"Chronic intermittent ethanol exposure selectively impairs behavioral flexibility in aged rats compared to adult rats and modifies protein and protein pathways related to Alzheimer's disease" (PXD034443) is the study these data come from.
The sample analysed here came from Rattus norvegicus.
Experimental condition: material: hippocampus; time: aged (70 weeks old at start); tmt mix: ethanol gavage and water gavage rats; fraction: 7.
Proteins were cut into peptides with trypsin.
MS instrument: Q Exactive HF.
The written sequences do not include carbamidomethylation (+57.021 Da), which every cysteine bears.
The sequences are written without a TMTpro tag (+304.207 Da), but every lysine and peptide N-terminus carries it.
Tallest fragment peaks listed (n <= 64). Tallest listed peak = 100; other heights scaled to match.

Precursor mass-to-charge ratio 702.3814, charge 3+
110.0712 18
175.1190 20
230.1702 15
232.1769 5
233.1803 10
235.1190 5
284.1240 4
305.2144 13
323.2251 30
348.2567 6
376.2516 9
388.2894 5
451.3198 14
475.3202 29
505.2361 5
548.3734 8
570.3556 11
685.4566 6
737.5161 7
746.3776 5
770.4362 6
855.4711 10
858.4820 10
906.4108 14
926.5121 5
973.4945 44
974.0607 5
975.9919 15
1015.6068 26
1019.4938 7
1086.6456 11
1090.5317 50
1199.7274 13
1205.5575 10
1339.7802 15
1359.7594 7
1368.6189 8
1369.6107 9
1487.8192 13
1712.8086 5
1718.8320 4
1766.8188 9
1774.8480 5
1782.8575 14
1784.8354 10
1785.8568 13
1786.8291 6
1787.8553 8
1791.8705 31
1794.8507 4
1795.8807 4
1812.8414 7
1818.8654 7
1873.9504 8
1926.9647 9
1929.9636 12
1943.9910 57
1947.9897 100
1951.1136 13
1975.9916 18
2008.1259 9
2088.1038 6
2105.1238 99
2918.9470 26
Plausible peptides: {"KYDAICQINSER": "99%"}
Precursor mass error: -0.4 ppm; Intensity explained: 32%; Bonds covered: 9 of 11; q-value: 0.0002; Observed mass: 2104.122 Da; Residues whose order the peaks leave open: N9-E11
Assignments: 175.1190 = y1 +R, 505.2361 = y4 +NSE, 746.3776 = y6 +QI, 906.4108 = y7 +C, 1019.4938 = y8 +I, 1090.5317 = y9 +A, 1205.5575 = y10 +D, 1368.6189 = y11 +Y, 737.5161 = b1 +K, 1015.6068 = b3 +YD, 1086.6456 = b4 +A, 1199.7274 = b5 +I, 1359.7594 = b6 +C, 1487.8192 = b7 +Q, 2105.1238 = precursor, 305.2144 = cleaved tag, 1369.6107 = y11 isotope